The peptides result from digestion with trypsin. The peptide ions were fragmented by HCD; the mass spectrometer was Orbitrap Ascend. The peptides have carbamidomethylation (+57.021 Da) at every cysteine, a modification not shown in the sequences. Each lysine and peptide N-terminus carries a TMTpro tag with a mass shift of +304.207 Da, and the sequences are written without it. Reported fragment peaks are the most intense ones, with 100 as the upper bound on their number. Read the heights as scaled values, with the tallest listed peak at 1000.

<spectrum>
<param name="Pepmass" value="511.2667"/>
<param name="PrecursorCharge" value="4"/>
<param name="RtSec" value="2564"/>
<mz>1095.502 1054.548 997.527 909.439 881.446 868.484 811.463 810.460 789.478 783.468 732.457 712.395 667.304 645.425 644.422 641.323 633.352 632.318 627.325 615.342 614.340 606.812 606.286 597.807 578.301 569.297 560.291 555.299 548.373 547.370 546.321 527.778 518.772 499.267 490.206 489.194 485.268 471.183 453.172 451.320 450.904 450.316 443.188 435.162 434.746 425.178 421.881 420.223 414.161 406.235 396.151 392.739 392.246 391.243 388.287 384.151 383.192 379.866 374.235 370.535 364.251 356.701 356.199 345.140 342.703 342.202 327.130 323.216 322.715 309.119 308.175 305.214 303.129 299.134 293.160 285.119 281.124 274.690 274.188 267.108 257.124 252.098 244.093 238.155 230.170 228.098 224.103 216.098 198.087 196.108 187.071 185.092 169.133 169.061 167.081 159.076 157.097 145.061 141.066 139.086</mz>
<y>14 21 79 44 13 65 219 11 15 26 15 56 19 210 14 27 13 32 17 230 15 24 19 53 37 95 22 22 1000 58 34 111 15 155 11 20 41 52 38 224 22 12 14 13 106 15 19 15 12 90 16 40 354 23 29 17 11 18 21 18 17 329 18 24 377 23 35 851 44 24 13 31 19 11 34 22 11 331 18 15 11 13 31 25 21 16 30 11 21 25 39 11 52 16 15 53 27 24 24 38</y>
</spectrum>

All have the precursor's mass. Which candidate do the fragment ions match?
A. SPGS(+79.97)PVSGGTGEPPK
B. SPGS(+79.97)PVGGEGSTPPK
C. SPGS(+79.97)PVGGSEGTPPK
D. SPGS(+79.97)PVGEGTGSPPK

Candidate D, SPGS(+79.97)PVGEGTGSPPK. Matched b and y fragment ions: 8 for A, 8 for B, 8 for C and 11 for D.

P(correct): 99%
Fragment assignments: {"141.066": "GT-H2O internal", "145.061": "GS internal", "157.097": "VG internal", "159.076": "GT internal", "167.081": "SP-H2O internal", "169.061": "GE-H2O internal", "185.092": "SP internal", "187.071": "GE internal", "198.087": "GTG-H2O internal", "216.098": "GTG internal", "244.093": "GEG internal", "274.690": "y2++", "303.129": "GTGS internal", "305.214": "intact tag", "323.216": "y3++", "345.140": "GEGT internal", "364.251": "a1+", "383.192": "PVGE internal", "392.246": "b1+", "451.320": "y1+", "546.321": "b3+", "548.373": "y2+", "615.342": "b4-H3PO4+", "645.425": "y3+", "712.395": "b5-H3PO4+", "732.457": "y4+", "789.478": "y5+", "811.463": "b6-H3PO4+", "868.484": "b7-H3PO4+", "881.446": "a6+", "909.439": "b6+", "997.527": "b8-H3PO4+", "1054.548": "b9-H3PO4+", "1095.502": "b8+"}